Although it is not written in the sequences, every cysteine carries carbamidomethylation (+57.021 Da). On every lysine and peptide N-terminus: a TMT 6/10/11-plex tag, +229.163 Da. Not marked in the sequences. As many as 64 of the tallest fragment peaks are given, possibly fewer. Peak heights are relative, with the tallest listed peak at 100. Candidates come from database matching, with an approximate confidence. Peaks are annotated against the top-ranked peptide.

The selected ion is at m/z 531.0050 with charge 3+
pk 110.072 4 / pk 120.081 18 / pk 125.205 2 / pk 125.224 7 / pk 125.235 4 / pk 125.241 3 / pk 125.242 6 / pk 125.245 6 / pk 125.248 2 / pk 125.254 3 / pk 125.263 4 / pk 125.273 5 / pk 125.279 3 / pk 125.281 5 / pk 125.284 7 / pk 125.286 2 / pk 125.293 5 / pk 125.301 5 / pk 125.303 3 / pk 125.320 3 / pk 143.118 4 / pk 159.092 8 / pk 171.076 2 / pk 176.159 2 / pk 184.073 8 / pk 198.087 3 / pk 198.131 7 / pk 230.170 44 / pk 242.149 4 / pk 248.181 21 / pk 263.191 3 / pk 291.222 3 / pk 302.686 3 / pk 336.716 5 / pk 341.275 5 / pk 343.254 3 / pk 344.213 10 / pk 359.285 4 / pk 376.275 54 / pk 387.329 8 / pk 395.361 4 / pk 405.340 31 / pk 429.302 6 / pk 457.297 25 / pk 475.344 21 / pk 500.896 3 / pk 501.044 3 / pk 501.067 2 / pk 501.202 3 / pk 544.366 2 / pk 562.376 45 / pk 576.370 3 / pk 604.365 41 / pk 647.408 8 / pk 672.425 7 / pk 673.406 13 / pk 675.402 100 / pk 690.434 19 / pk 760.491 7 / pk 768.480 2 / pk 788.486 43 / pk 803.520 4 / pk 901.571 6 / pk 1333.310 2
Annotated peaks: 376.275 = y1, 475.344 = y2, 562.376 = y3, 690.434 = y4, 803.520 = y5, 344.213 = b1, 457.297 = b2, 604.365 = b3, 675.402 = b4, 788.486 = b5, 901.571 = b6, 544.366 = y3-H2O, 672.425 = y4-H2O, 673.406 = y4-NH3, 336.716 = y4-H2O^2, 429.302 = a2, 576.370 = a3, 647.408 = a4, 760.491 = a5, 242.149 = int LQ, 120.081 = F immonium, 230.170 = whole tag
Interpretation: NIFAILQSVK
Estimated probability: 99%
Modified residues: only the fixed ones
Elemental formula: C69[13C]8H129N15[15N]2O18
Calculated mass: 1589.9911 Da
Precursor mass error: +1.3 ppm
Matched intensity: 70%
Bonds covered: 9 of 9
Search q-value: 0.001
Protein match: Parafibromin (cdc73, A0A8C5A801)
Species: Gadus morhua
Neutral mass: 1589.993 Da
Residues whose order the peaks leave open: none

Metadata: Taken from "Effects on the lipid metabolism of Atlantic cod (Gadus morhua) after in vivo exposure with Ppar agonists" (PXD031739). Sample species: Gadus morhua. Juvenile male Atlantic cod were injected with the Ppar agonists WY-14,643 or GW501516 at low and high dose, or with solvent control. Liver proteomics with TMT 10-plex labelling was used to study effects on lipid metabolism. Conditions of this sample: material: liver. Cleavage enzyme: trypsin. Fragmentation was carried out by HCD, with Q Exactive as the instrument.